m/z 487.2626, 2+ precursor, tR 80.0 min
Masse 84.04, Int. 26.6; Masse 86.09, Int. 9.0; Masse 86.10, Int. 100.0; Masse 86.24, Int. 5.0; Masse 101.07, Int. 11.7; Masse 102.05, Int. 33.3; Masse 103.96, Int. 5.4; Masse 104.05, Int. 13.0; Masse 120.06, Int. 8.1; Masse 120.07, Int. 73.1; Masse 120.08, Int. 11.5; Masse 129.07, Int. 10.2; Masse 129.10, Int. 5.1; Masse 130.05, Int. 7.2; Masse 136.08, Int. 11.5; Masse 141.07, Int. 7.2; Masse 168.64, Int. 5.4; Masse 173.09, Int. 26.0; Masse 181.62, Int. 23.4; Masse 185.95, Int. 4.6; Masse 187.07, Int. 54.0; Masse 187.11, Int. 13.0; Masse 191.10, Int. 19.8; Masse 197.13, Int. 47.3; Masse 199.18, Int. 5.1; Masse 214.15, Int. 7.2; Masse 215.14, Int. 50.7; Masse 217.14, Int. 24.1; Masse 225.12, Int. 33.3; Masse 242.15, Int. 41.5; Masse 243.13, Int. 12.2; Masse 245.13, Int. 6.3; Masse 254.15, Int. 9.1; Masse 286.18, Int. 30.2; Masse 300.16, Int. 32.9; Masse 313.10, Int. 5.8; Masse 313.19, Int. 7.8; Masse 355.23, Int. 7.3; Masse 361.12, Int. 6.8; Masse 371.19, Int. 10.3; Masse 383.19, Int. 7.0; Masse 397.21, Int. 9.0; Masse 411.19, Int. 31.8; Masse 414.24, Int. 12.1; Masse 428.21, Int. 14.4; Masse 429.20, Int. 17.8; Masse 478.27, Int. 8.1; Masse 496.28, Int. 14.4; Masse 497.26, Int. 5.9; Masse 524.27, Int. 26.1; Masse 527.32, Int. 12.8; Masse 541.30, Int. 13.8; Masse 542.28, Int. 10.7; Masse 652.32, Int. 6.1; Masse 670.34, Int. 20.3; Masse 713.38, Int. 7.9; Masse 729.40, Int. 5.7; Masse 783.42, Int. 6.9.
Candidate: ELGEIQLAT (0.99)
Modified residues: none | Formula: C42H72N10O16 | Monoisotopic mass: 972.5128 Da | Mass error: -2.2 ppm | Share of listed intensity explained: 69% | Backbone bonds with an ion: 7 of 8 | Protein: ATP synthase subunit delta, chloroplastic (ATPD, Q9SSS9) | Protein positions: 226-234 | Precursor neutral mass: 972.511 Da
Peak labels:
- 84.04: imm E-H2O
- 86.10: imm L/I
- 101.07: imm Q
- 102.05: a1
- 120.07: y1
- 173.09: y2-H2O
- 187.07: internal GE
- 191.10: y2
- 214.15: internal IQ-CO
- 215.14: a2
- 225.12: b2-H2O
- 242.15: internal IQ
- 243.13: b2
- 286.18: y3-H2O
- 300.16: b3
- 355.23: internal IQL
- 371.19: internal EIQ
- 411.19: b4-H2O
- 414.24: y4-H2O
- 428.21: internal GEIQ
- 429.20: b4
- 524.27: b5-H2O
- 527.32: y5-H2O
- 542.28: b5
- 670.34: b6
- 713.38: y7-H2O
- 783.42: b7

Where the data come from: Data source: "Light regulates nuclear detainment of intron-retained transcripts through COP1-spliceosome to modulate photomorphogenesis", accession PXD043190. In terms of species, the sample is from Arabidopsis thaliana. The proteins were cleaved with trypsin. The spectra come from Orbitrap Fusion, and fragmentation was by HCD.